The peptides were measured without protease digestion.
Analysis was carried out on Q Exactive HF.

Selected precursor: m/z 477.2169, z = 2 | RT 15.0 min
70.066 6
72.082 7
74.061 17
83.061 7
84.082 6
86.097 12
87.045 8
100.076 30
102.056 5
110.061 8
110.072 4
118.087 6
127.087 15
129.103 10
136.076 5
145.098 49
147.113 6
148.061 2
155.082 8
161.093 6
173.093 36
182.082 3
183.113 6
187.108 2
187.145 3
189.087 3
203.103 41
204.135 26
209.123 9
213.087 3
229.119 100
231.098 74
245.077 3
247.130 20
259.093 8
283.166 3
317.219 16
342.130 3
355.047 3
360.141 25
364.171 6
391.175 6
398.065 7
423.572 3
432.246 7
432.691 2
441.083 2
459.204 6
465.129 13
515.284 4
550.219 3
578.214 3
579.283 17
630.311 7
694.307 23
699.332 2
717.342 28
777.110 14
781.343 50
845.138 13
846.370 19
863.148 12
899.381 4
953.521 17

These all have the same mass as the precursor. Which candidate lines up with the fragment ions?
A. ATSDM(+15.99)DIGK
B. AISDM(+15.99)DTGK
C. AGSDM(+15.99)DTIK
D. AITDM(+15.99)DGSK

(A)

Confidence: very high
Peak identities:
ion	m/z
T immonium	74.061
K-NH3 immonium	84.082
L/I immonium	86.097
y(1)-H2O	129.103
a(2)	145.098
y(1)	147.113
b(2)-H2O	155.082
b(2)	173.093
y(2)-NH3	187.108
y(2)	204.135
y(3)	317.219
y(7)++	391.175
y(4)	432.246
y(8)-H2O++	432.691
internal SDM(+15.99)D	465.129
y(5)-CH4SO	515.284
y(5)	579.283
y(6)-CH4SO	630.311
y(6)	694.307
y(7)-CH4SO	717.342
y(7)	781.343